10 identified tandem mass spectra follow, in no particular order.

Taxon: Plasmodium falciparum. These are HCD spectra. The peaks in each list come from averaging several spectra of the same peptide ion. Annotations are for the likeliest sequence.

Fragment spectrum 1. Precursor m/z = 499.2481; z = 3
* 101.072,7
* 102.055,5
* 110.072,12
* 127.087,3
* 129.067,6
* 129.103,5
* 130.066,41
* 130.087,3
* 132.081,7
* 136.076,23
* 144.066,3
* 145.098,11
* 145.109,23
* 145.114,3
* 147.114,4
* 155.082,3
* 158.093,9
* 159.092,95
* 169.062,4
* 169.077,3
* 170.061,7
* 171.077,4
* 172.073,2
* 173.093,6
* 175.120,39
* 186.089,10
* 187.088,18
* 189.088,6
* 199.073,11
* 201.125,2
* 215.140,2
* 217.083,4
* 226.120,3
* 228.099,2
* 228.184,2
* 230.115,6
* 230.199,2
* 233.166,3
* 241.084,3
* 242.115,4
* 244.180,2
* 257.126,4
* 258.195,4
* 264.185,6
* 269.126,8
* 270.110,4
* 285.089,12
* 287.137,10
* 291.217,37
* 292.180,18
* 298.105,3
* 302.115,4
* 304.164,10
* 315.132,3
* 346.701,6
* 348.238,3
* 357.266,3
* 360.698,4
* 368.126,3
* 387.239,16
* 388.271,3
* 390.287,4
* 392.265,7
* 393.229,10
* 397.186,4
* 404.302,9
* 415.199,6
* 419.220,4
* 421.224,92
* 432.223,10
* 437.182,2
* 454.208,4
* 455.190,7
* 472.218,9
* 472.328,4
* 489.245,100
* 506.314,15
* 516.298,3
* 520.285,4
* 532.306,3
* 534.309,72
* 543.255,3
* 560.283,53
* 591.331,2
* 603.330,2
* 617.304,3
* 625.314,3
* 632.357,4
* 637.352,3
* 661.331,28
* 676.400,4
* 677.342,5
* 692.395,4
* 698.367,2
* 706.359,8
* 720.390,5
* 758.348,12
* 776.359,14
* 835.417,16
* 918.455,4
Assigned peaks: 175.120 y1; 304.164 y2; 432.223 y3; 489.245 y4; 560.283 y5; 661.331 y6; 776.359 y7; 292.180 b1; 421.224 b2; 534.309 b3; 720.390 b4; 835.417 b5; 158.093 y1-NH3; 287.137 y2-NH3; 415.199 y3-NH3; 472.218 y4-NH3; 543.255 y5-NH3; 758.348 y7-H2O; 516.298 b3-H2O; 918.455 b6-H2O; 264.185 a1; 393.229 a2; 506.314 a3; 692.395 a4; 129.067 int. AG; 145.098 int. TA-CO; 155.082 int. TA-H2O; 173.093 int. TA; 186.089 int. GQ; 189.088 int. DT-CO; 199.073 int. DT-H2O; 217.083 int. DT; 230.115 int. TAG; 257.126 int. AGQ; 302.115 int. WD; 315.132 int. GQE; 101.072 Q immonium; 102.055 E immonium; 159.092 W immonium; 145.109 tag ion
Match: (itraq4)-FEIWDTAGQER
Certainty: 99%
Alternative assignments: none in contention

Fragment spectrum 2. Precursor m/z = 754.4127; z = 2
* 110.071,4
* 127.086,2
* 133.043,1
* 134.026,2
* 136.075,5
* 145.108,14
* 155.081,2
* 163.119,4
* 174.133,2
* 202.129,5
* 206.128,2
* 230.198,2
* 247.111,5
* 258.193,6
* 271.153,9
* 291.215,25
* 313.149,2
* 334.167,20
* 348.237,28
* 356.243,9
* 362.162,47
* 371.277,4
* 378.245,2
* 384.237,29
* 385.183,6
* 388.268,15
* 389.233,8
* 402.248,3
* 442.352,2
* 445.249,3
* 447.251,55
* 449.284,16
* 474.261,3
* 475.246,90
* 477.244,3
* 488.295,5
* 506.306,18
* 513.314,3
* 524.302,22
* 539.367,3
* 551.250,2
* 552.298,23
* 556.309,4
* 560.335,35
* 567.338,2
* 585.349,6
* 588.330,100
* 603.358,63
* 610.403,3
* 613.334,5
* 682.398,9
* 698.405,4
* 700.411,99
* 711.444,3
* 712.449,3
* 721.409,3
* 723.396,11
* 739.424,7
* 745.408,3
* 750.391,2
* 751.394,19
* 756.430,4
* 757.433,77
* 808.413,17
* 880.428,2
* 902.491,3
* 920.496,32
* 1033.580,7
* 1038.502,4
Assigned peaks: 291.215 y1; 348.237 y2; 449.284 y3; 506.306 y4; 603.358 y5; 700.411 y6; 757.433 y7; 920.496 y8; 1033.580 y9; 202.129 b1; 362.162 b2; 475.246 b3; 588.330 b4; 751.394 b5; 808.413 b6; 488.295 y4-H2O; 585.349 y5-H2O; 682.398 y6-H2O; 739.424 y7-H2O; 902.491 y8-H2O; 174.133 a1; 334.167 a2; 447.251 a3; 560.335 a4; 723.396 a5; 745.408 precursor-H2O^2; 127.086 int. GP-CO; 155.081 int. GP; 313.149 int. PGTG; 133.043 C(cam) immonium; 136.075 Y immonium; 145.108 tag ion
Match: (itraq4)-GC(cam)LLYGPPGTGK(itraq4)
Certainty: 99%
Alternative assignments: none in contention

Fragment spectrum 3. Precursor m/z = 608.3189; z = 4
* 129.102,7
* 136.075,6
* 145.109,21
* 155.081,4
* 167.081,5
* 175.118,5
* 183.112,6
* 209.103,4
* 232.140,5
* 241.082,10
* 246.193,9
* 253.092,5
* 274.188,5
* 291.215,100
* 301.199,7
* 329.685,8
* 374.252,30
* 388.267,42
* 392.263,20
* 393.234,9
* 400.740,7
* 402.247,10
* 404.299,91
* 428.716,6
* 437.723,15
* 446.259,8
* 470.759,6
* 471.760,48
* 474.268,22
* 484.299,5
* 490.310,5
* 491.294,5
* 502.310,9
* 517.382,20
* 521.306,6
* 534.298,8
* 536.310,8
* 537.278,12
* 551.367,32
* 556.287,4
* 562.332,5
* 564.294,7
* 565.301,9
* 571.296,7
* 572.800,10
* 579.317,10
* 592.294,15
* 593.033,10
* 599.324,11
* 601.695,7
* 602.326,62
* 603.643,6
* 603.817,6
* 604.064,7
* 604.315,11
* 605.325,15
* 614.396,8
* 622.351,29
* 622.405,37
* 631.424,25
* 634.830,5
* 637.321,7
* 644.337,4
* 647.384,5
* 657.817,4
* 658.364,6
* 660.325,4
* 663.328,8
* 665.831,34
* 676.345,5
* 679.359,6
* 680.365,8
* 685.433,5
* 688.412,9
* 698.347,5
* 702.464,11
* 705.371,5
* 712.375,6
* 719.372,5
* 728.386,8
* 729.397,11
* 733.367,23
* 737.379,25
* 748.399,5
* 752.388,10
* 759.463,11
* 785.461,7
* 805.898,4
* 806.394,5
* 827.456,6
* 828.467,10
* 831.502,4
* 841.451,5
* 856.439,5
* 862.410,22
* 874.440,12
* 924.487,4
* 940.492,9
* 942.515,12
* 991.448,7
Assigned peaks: 291.215 y1; 392.263 y2; 521.306 y3; 622.351 y4; 737.379 y5; 874.440 y6; 437.723 y6^2; 579.317 y9^2; 679.359 y11^2; 658.364 b4; 329.685 b4^2; 729.397 b5; 828.467 b6; 942.515 b7; 471.760 b7^2; 537.278 b8^2; 572.800 b9^2; 637.321 b10^2; 665.831 b11^2; 565.301 b14^3; 603.643 b15^3; 274.188 y1-NH3; 374.252 y2-H2O; 605.325 y4-NH3; 719.372 y5-H2O; 428.716 y6-H2O^2; 634.830 y10-H2O^2; 712.375 b5-NH3; 603.817 precursor-H2O^4; 604.064 precursor-NH3^4; 253.092 int. HD; 145.109 tag ion; 604.315 precursor-NH3^4+i
Match: (itraq4)-ERVEAVNMAEGIIHDTETK(itraq4)
Certainty: 99%
Alternative assignments: none in contention

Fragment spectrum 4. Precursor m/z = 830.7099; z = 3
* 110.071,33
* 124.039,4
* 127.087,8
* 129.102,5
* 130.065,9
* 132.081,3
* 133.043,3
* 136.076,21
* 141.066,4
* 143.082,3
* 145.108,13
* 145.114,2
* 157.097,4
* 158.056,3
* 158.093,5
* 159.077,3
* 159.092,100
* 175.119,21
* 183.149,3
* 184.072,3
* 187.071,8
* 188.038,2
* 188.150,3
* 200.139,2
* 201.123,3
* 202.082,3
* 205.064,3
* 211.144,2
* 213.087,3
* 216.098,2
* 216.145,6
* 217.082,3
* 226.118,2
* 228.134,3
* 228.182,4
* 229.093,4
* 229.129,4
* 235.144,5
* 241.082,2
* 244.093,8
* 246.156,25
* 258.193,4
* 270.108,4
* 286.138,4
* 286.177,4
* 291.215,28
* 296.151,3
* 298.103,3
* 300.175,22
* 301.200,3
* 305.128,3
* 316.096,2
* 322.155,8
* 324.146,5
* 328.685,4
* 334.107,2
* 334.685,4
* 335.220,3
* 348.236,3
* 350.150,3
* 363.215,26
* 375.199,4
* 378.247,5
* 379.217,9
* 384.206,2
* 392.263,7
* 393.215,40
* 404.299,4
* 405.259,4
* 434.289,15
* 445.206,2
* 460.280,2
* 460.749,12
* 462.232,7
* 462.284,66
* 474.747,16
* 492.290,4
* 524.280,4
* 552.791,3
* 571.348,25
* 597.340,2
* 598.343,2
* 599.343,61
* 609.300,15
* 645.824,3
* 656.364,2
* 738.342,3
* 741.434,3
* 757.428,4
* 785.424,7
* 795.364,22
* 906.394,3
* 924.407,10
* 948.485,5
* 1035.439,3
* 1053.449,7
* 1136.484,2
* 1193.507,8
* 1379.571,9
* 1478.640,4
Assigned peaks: 175.119 y1; 246.156 y2; 375.199 y3; 462.232 y4; 609.300 y5; 738.342 y6; 795.364 y7; 924.407 y8; 1053.449 y9; 216.145 b1; 363.215 b2; 462.284 b3; 599.343 b4; 300.175 b4^2; 785.424 b5; 393.215 b5^2; 948.485 b6; 474.747 b6^2; 524.280 b7^2; 552.791 b8^2; 645.824 b10^2; 158.093 y1-NH3; 229.129 y2-NH3; 445.206 y4-NH3; 296.151 y5-H2O^2; 906.394 y8-H2O; 1035.439 y9-H2O; 1136.484 y10-CH4SO; 1193.507 y11-CH4SO; 1379.571 y13-CH4SO; 1478.640 y14-CH4SO; 384.206 b5-H2O^2; 188.150 a1; 335.220 a2; 434.289 a3; 571.348 a4; 757.428 a5; 129.102 int. VG-CO; 157.097 int. VG; 159.077 int. GE-CO; 187.071 int. GE; 205.064 int. GM(ox); 217.082 int. SE; 244.093 int. GEG; 286.138 int. VGE; 316.096 int. EGM(ox)-H2O; 322.155 int. WY-CO; 324.146 int. HW; 334.107 int. EGM(ox); 350.150 int. WY; 110.071 H immonium; 136.076 Y immonium; 159.092 W immonium; 145.108 tag ion
Match: (itraq4)-AFVHWYVGEGM(ox)EEGEFSEAR
Certainty: 99%
Alternative assignments: none in contention

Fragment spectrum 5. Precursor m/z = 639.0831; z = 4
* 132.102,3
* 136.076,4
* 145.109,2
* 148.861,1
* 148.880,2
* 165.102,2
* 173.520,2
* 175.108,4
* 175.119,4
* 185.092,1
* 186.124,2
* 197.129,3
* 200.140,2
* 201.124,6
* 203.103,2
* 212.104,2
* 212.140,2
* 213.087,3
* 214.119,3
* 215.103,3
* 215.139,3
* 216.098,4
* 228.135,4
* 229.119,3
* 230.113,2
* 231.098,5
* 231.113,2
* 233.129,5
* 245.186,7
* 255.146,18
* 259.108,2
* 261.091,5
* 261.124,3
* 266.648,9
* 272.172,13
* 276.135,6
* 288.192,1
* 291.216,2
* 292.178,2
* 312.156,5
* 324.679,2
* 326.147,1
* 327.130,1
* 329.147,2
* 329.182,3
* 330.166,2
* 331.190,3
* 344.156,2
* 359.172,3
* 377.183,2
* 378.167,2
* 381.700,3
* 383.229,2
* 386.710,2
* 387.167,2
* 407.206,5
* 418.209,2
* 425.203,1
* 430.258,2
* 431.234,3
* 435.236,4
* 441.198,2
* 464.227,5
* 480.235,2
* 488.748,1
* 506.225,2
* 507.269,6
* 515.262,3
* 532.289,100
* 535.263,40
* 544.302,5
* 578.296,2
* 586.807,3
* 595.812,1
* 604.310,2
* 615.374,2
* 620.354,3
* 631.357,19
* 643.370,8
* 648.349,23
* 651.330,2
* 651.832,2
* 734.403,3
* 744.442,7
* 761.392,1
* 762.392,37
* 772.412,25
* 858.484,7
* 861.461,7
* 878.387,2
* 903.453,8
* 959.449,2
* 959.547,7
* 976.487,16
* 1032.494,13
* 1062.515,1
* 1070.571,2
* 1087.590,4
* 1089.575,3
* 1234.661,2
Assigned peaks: 175.119 y1; 272.172 y2; 435.236 y3; 532.289 y4; 266.648 y4^2; 631.357 y5; 744.442 y6; 858.484 y7; 1087.590 y9; 544.302 y9^2; 1234.661 y10; 292.178 b1; 407.206 b2; 464.227 b3; 535.263 b4; 648.349 b5; 762.392 b6; 861.461 b7; 976.487 b8; 1089.575 b9; 255.146 y2-NH3; 418.209 y3-NH3; 515.262 y4-NH3; 1070.571 y9-NH3; 507.269 a4; 620.354 a5; 734.403 a6; 186.124 int. NV-CO; 197.129 int. VP; 200.140 int. LN-CO; 201.124 int. DL-CO; 203.103 int. TE-CO; 212.104 int. QT-H2O; 213.087 int. TE-H2O; 214.119 int. NV; 215.103 int. VD; 215.139 int. LT; 216.098 int. TN; 228.135 int. LN; 229.119 int. DL; 230.113 int. QT; 231.098 int. TE; 233.129 int. PY-CO; 261.124 int. PY; 276.135 int. FQ; 312.156 int. DLT-H2O; 326.147 int. QTN-H2O; 329.147 int. NVD; 329.182 int. TNL; 330.166 int. DLT; 344.156 int. QTN; 359.172 int. FQT-H2O; 377.183 int. FQT; 378.167 int. TEF; 506.225 int. TEFQ; 136.076 Y immonium; 145.109 tag ion
Match: (itraq4)-FDGALNVDLTEFQTNLVPYPR
Certainty: 99%
Alternative assignments: none in contention

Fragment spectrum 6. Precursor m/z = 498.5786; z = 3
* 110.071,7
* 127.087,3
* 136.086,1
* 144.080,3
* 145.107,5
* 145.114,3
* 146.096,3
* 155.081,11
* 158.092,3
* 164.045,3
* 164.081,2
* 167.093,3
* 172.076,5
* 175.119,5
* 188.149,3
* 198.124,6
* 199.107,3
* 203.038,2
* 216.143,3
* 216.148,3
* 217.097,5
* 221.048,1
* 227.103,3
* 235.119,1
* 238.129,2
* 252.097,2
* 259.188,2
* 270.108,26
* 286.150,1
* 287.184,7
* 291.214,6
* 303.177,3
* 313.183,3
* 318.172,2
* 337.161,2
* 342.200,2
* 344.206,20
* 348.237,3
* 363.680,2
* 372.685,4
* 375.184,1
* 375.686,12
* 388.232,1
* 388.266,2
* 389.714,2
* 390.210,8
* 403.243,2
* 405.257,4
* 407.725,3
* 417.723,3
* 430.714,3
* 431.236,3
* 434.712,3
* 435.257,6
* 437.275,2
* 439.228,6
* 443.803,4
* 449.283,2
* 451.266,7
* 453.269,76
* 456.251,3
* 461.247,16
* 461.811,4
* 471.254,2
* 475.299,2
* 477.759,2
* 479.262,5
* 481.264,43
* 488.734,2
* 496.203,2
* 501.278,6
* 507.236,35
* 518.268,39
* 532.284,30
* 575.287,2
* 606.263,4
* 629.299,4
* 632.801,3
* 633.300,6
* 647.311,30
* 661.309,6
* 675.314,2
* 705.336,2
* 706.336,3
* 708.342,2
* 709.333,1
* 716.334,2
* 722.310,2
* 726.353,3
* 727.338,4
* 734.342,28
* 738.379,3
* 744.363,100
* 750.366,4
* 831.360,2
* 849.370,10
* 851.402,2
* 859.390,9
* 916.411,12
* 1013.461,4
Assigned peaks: 175.119 y1; 303.177 y2; 431.236 y3; 518.268 y4; 647.311 y5; 744.363 y6; 372.685 y6^2; 859.390 y7; 916.411 y8; 1013.461 y9; 507.236 y9^2; 216.148 b1; 287.184 b2; 344.206 b3; 481.264 b4; 318.172 b6^2; 750.366 b7; 375.686 b7^2; 488.734 b9^2; 158.092 y1-NH3; 286.150 y2-NH3; 629.299 y5-H2O; 726.353 y6-H2O; 727.338 y6-NH3; 363.680 y6-H2O^2; 188.149 a1; 259.188 a2; 453.269 a4; 127.087 int. PG-CO; 155.081 int. PG; 199.107 int. PE-CO; 227.103 int. PE; 235.119 int. HP; 270.108 int. PGD; 496.203 int. PGDPE; 110.071 H immonium; 145.107 tag ion
Match: (itraq4)-AAGHPGDPESQQR
Certainty: 99%
Alternative assignments: none in contention

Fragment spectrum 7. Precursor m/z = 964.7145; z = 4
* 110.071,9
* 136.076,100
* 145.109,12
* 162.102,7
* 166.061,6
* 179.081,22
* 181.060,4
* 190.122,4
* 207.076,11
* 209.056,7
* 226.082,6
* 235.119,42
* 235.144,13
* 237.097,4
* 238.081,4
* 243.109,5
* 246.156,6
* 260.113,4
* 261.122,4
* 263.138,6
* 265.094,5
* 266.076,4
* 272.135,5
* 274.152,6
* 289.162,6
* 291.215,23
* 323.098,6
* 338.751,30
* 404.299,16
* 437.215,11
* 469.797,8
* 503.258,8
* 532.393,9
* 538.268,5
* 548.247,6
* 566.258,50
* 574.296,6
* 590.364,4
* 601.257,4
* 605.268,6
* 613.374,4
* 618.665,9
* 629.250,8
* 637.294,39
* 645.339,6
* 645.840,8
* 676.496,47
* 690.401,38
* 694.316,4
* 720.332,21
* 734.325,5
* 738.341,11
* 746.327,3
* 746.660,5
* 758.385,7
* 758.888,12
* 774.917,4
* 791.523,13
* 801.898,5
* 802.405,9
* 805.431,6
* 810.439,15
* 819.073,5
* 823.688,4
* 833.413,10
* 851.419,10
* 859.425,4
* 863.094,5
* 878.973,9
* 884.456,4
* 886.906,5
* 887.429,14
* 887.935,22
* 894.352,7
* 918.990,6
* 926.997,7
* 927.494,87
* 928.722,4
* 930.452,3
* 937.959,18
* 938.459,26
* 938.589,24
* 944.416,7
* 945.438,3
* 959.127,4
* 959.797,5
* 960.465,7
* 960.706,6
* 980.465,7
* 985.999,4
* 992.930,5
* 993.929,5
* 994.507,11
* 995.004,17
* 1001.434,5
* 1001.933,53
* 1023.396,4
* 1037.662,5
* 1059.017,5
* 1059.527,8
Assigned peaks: 291.215 y1; 404.299 y2; 676.496 y3; 338.751 y3^2; 791.523 y4; 938.589 y5; 469.797 y5^2; 1037.662 y6; 613.374 y8^2; 774.917 y10^2; 810.439 y11^2; 878.973 y12^2; 927.494 y13^2; 618.665 y13^3; 274.152 b1; 437.215 b2; 566.258 b3; 637.294 b4; 738.341 b5; 851.419 b6; 980.465 b7; 886.906 b12^2; 944.416 b13^2; 1001.933 b14^2; 746.327 b16^3; 548.247 b3-H2O; 720.332 b5-H2O; 833.413 b6-H2O; 992.930 b14-H2O^2; 246.156 a1; 538.268 a3; 960.465 precursor-NH3^4; 235.119 int. PH; 503.258 int. K(itraq4)DD; 574.296 int. AK(itraq4)DD; 629.250 int. PHAC(cam)Y; 110.071 H immonium; 136.076 Y immonium; 145.109 tag ion; 746.660 b16^3+i; 960.706 precursor-NH3^4+i
Match: (itraq4)-EYEATLEEC(cam)C(cam)AK(itraq4)DDPHAC(cam)YSTVFDK(itraq4)LK(itraq4)
Certainty: 99%
Alternative assignments: none in contention

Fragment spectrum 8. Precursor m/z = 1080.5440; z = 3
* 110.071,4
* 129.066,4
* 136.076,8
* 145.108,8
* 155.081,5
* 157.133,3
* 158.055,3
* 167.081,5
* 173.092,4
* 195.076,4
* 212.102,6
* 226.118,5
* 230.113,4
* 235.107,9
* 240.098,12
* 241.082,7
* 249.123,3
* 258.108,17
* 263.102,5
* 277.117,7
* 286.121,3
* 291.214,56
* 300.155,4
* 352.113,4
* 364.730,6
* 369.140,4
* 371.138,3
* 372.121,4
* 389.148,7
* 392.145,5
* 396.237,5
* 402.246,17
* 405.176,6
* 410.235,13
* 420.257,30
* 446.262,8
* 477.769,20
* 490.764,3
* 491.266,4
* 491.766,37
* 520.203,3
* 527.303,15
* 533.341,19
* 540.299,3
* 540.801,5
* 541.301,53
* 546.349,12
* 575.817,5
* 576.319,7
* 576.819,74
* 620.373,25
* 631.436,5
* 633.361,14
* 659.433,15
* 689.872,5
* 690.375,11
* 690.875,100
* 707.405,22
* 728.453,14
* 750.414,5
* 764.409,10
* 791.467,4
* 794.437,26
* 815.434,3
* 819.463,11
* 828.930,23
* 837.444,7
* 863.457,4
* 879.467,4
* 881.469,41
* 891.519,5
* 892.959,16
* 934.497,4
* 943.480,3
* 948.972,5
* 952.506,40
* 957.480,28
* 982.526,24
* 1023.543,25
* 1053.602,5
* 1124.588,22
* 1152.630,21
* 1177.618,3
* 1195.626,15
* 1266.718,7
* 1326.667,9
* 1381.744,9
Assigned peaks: 291.214 y1; 420.257 y2; 533.341 y3; 620.373 y4; 707.405 y5; 794.437 y6; 881.469 y7; 952.506 y8; 1023.543 y9; 1124.588 y10; 1195.626 y11; 1326.667 y12; 546.349 b2; 659.433 b3; 819.463 b4; 410.235 b4^2; 982.526 b5; 491.766 b5^2; 541.301 b6^2; 1152.630 b7; 576.819 b7^2; 633.361 b8^2; 690.875 b9^2; 764.409 b10^2; 828.930 b11^2; 892.959 b12^2; 957.480 b13^2; 402.246 y2-H2O; 690.375 y5-NH3; 863.457 y7-H2O; 934.497 y8-H2O; 1177.618 y11-H2O; 948.972 b13-NH3^2; 631.436 a3; 791.467 a4; 155.081 int. AT-H2O; 173.092 int. AT; 212.102 int. AAS-H2O; 230.113 int. AAS; 235.107 int. DF-CO; 240.098 int. EQ-H2O; 249.123 int. FE-CO; 258.108 int. EQ; 263.102 int. DF; 277.117 int. FE; 300.155 int. ALD; 371.138 int. QEM-H2O; 389.148 int. QEM; 392.145 int. DFE; 405.176 int. FEQ; 520.203 int. DFEQ; 136.076 Y immonium; 145.108 tag ion
Match: (itraq4)-EK(itraq4)LC(cam)YVALDFEQEMATAASSSSLEK(itraq4)
Certainty: 99%
Alternative assignments: none in contention

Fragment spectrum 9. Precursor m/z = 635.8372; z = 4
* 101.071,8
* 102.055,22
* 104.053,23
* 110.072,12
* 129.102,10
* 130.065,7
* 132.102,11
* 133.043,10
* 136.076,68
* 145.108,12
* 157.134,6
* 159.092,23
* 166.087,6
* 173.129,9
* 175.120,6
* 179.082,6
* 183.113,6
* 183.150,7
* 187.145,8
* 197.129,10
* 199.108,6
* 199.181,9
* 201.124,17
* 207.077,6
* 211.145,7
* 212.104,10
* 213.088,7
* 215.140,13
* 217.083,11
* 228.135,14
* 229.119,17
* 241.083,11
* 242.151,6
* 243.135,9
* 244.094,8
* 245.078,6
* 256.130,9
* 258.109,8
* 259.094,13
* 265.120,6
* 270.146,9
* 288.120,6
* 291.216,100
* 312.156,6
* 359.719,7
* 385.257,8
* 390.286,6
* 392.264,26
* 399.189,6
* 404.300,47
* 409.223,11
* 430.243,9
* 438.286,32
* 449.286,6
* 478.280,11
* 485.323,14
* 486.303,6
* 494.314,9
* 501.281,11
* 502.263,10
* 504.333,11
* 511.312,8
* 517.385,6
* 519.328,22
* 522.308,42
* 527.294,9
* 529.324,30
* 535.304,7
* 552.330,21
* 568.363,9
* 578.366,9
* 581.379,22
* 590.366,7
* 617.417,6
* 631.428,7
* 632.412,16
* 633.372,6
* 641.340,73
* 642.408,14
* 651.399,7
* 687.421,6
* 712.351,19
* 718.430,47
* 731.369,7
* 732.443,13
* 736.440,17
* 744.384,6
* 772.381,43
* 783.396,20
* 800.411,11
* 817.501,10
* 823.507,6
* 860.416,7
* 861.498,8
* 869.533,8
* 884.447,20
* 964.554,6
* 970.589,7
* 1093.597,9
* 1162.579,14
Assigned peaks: 291.216 y1; 392.264 y2; 529.324 y3; 642.408 y4; 869.533 y6; 970.589 y7; 527.294 b4; 641.340 b5; 772.381 b6; 511.312 y3-H2O; 744.384 a6; 478.280 int. NLIH; 104.053 M immonium; 110.072 H immonium; 145.108 tag ion
Match: (itraq4)-DGPLNMILDDGGDLTNLIHTK(itraq4)
Certainty: 90%
Alternative assignments: none in contention

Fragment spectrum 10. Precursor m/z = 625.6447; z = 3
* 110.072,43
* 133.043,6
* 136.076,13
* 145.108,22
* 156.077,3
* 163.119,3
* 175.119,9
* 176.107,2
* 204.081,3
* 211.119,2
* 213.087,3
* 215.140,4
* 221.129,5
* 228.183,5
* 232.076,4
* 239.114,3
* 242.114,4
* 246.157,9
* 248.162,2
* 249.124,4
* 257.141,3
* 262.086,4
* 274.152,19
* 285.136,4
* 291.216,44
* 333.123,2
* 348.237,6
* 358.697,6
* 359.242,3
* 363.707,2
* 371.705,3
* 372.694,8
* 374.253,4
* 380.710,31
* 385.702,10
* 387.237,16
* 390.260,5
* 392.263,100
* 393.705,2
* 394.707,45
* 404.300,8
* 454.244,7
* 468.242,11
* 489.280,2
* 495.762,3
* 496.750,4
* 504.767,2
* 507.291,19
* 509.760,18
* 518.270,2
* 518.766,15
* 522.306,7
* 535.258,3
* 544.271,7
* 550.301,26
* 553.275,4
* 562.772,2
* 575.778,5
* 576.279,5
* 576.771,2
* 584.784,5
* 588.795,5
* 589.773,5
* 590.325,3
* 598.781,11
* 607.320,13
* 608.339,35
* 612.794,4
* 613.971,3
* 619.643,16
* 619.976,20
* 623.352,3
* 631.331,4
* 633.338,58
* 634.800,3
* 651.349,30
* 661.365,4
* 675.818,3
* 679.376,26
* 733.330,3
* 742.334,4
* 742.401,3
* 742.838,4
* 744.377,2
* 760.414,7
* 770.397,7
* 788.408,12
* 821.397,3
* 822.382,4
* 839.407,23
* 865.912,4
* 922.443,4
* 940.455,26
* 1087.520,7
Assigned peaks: 291.216 y1; 392.263 y2; 507.291 y3; 608.339 y4; 679.376 y5; 839.407 y6; 940.455 y7; 1087.520 y8; 544.271 y8^2; 612.794 y9^2; 274.152 b1; 387.237 b2; 550.301 b3; 651.349 b4; 788.408 b5; 394.707 b5^2; 468.242 b6^2; 518.766 b7^2; 598.781 b8^2; 742.334 b11^2; 374.253 y2-H2O; 489.280 y3-H2O; 590.325 y4-H2O; 661.365 y5-H2O; 821.397 y6-H2O; 822.382 y6-NH3; 922.443 y7-H2O; 535.258 y8-H2O^2; 633.338 b4-H2O; 770.397 b5-H2O; 385.702 b5-H2O^2; 509.760 b7-H2O^2; 589.773 b8-H2O^2; 675.818 b10-H2O^2; 733.330 b11-H2O^2; 246.157 a1; 359.242 a2; 522.306 a3; 623.352 a4; 760.414 a5; 619.643 precursor-H2O^3; 619.976 precursor-NH3^3; 204.081 int. C(cam)A-CO; 211.119 int. TH-CO; 221.129 int. FT-CO; 232.076 int. C(cam)A; 239.114 int. TH; 249.124 int. FT; 257.141 int. HF-CO; 262.086 int. TC(cam); 285.136 int. HF; 333.123 int. TC(cam)A; 110.072 H immonium; 133.043 C(cam) immonium; 136.076 Y immonium; 145.108 tag ion; 742.838 b11^2+i
Match: (itraq4)-EIYTHFTC(cam)ATDTK(itraq4)
Certainty: 99%
Alternative assignments: none in contention